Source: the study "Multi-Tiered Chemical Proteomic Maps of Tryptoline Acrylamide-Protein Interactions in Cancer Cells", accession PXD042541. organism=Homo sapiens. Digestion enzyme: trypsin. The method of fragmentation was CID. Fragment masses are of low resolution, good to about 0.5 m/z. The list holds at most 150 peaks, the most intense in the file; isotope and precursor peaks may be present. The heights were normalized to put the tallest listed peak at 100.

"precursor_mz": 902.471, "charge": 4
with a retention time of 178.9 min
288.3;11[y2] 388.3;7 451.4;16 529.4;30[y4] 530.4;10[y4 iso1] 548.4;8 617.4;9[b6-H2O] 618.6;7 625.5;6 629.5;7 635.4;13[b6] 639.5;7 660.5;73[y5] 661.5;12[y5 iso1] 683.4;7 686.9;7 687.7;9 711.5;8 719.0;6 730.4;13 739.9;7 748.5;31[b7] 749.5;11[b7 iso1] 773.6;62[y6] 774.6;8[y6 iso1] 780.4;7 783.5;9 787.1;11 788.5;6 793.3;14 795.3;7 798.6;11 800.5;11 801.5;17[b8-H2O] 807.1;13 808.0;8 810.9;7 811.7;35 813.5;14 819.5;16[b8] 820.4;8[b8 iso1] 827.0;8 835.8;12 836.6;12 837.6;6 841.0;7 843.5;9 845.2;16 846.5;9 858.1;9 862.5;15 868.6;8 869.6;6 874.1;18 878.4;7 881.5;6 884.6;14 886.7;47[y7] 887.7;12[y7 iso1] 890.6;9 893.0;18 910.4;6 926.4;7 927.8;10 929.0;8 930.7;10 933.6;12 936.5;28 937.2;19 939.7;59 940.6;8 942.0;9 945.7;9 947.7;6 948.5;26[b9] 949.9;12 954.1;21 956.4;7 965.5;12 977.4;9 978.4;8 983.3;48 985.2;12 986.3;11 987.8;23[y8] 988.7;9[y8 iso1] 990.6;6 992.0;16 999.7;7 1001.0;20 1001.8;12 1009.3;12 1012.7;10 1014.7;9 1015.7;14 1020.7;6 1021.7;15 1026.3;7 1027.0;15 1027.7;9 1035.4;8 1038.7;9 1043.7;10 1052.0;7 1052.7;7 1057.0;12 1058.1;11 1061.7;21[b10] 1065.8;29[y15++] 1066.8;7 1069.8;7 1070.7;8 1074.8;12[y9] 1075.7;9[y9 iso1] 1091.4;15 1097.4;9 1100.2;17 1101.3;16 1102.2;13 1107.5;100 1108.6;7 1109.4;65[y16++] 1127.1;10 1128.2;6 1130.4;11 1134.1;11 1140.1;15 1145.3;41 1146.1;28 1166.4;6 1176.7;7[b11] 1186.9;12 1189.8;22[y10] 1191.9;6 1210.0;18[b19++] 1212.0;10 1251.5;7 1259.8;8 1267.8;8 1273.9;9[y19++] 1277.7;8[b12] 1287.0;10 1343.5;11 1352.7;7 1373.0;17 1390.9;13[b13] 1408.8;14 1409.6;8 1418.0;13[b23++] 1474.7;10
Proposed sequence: TAFDEAIAELDTLSEESYK[TMTpro]DSTLIMQLLR
Certainty: almost certain
Modifications: a TMTpro tag on K19 | Molecular formula: C152[13C]7H257N35[15N]2O55S | Monoisotopic mass: 3605.8347 Da | Explained intensity: 31% | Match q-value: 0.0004 | Source protein: 14-3-3 protein zeta/delta (YWHAZ, P63104) | Neutral mass: 3605.855 Da